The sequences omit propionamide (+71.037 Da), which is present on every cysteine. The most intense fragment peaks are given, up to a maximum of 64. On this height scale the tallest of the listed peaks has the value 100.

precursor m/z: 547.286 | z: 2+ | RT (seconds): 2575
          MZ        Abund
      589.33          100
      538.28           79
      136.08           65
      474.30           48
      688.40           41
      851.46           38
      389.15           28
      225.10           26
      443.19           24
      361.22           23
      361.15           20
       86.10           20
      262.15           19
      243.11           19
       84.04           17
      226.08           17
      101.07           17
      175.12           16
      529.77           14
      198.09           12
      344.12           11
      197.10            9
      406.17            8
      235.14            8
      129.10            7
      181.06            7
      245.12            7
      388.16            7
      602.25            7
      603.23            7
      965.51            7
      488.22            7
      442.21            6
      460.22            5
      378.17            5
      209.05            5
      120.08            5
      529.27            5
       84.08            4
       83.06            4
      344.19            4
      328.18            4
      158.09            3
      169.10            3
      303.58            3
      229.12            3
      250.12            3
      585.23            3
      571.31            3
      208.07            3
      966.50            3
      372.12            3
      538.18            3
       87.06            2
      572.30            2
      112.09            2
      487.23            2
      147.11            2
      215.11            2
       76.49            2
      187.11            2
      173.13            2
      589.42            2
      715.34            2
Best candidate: QNYVDLVSR (prob. 99%)
Mods: none; Backbone bonds with an ion: 8 of 8; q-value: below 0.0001; Species: Bos taurus; Neutral mass: 1092.557 Da
Ions assigned:
y5: 589.33
p-H2O^2+: 538.28
imm(Y): 136.08
y4: 474.30
y6: 688.40
y7: 851.46
b3-NH3: 389.15
b2-H2O: 225.10
y3: 361.22
imm(L/I): 86.10
y2: 262.15
b2: 243.11
imm(Q-NH3): 84.04
b2-NH3: 226.08
a1: 101.07
y1: 175.12
b3: 406.17
y2-NH3: 245.12
b3-H2O: 388.16
b5-H2O: 602.25
b5-NH3: 603.23
y8: 965.51
b4-NH3: 488.22
int YVD: 378.17
y3-NH3: 344.19
int VDL: 328.18
y1-NH3: 158.09
int VS-H2O: 169.10
int DL: 229.12
y5-H2O: 571.31
imm(N): 87.06
y5-NH3: 572.30
imm(R-NH3): 112.09
b4-H2O: 487.23
a2: 215.11
int VS: 187.11
b6-H2O: 715.34

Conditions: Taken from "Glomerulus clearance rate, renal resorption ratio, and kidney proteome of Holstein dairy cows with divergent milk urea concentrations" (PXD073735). The sample comes from Bos taurus. Conditions of this sample: strain: German Holstein; material: kidney cortex and medulla; medium: total mixed ration, 15% crude protein. Proteins were subjected to digestion with trypsin. MS used: Q Exactive HF.